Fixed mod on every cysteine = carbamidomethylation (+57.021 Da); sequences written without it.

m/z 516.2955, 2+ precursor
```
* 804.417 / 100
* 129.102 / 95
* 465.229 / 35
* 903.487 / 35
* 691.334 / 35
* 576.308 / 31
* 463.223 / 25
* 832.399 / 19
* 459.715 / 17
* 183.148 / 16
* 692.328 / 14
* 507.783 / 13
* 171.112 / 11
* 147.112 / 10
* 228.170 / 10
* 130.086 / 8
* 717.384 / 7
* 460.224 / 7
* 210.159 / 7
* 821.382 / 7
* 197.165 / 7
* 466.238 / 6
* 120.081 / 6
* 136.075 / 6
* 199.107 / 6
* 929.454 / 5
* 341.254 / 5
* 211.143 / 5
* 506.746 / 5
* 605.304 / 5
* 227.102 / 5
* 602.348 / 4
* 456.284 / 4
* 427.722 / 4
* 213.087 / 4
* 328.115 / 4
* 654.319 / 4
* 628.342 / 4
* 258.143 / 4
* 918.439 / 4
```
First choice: KVLDISSGGR
Reliability: 0.99
Other candidates: n/a
Calculated monoisotopic mass: 1030.5771 Da | Matched intensity: 45% | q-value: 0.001 | Protein: UDP-Glucose Glycoprotein glucosylTransferase (uggt-1, Q9GPA0) | Protein's organism: Caenorhabditis elegans | Stretches of unproven order: S6-R10
Peak assignments: 804.417: y8, 903.487: y9, 691.334: y7, 576.308: y6, 463.223: y5, 507.783: precursor-NH3++, 228.170: b2, 210.159: b2-H2O, 341.254: b3, 211.143: b2-NH3, 456.284: b4

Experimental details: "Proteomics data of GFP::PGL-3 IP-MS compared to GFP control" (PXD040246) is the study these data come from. Derived from Caenorhabditis elegans. Experimental condition: material: embryos; treatment: heat stress (26 °C); extract: GFP-Trap immunoprecipitation. Proteolytic enzyme: trypsin. Measured on Orbitrap Exploris 480 (HCD).